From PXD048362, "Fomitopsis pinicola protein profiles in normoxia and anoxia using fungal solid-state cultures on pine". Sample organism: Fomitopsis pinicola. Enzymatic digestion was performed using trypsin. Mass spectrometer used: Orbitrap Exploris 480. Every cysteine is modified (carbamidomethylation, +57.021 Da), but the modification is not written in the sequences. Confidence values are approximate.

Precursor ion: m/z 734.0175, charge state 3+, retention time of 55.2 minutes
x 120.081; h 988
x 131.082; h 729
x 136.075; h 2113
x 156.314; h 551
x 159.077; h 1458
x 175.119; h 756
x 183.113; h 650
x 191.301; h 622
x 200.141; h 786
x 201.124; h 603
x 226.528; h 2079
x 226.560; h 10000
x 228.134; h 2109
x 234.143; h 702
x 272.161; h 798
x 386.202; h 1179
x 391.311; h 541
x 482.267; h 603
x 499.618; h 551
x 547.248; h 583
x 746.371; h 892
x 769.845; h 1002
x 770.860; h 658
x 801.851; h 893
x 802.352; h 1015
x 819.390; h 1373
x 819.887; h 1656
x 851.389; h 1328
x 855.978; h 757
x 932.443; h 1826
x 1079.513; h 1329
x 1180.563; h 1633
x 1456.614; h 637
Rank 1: SALNIVM[Oxidation]GAM[Oxidation]TFGEEGKEGAR (firm)
PTMs: oxidation on M7 and oxidation on M10
Elemental formula: C91H150N26O33S2
Calculated mass: 2199.0300 Da
Mass error: +0.3 ppm
Explained intensity: 40%
Backbone bonds with an ion: 9 of 20
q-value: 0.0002
From protein: NADP-dependent oxidoreductase domain-containing protein (FOMPIDRAFT_1124669, S8FCD8)
Protein positions: 7-27
Residues the ladder does not order: S1-A2, M7-M10, G13-A20
Peak assignments: 932.443 (y9); 819.887 (y16-CH4SO++ iso1); 1180.563 (y11); 159.077 (b2); 819.390 (y16-CH4SO++); 1079.513 (y10); 851.389 (y16++); 386.202 (b4); 802.352 (y15++ iso1); 120.081 (immonium F); 801.851 (y15++); 272.161 (b3); 175.119 (y1); 131.082 (a2); 482.267 (b5-NH3)